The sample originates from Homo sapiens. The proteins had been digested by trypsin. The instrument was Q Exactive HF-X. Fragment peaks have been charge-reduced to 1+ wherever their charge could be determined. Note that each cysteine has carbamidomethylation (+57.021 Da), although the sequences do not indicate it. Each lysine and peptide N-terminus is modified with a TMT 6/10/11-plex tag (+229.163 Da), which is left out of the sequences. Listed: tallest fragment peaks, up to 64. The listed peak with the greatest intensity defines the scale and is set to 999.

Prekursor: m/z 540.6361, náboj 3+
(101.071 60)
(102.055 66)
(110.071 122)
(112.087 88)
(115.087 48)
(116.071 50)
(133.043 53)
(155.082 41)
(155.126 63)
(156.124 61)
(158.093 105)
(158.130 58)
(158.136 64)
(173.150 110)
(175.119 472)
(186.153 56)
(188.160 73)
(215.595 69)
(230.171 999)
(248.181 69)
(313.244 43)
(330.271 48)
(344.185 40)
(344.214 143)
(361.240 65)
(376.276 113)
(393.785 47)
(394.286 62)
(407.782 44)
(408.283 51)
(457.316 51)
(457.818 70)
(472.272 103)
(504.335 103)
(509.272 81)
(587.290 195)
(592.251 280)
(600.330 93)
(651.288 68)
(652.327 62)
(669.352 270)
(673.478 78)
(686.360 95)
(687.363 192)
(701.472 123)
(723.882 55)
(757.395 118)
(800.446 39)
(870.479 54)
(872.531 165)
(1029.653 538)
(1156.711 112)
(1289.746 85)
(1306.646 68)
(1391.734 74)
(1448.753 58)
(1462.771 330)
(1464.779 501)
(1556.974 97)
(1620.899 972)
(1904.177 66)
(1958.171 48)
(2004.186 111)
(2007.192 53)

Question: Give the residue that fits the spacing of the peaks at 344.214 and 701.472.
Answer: Measured gap 357.258 versus residue mass 357.258: a match to lysine (K) with a TMT 6/10/11-plex tag.

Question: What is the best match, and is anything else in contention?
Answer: NKIVDQCER, 0.99

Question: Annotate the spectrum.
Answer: Imm-Q = 101.071 | Imm-E = 102.055 | Imm-R-NH3 = 112.087 | Imm-C(cam) = 133.043 | y1-NH3 = 158.093 | y1 = 175.119 | whole tag = 230.171 | b1 = 344.214 | b3^2 = 407.782 | b4^2 = 457.316 | y4 = 592.251 | a2 = 673.478 | b2 = 701.472 | b6 = 1156.711

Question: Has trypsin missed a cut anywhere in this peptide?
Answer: The count is 1, after K2.

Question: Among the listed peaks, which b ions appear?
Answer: b1, b2, b3, b4 and b6.

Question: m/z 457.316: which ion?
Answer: The signal at m/z 457.316 corresponds to b4^2, namely the first 4 residues (NKIV), charge 2+.

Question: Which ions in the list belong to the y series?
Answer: y1 and y4.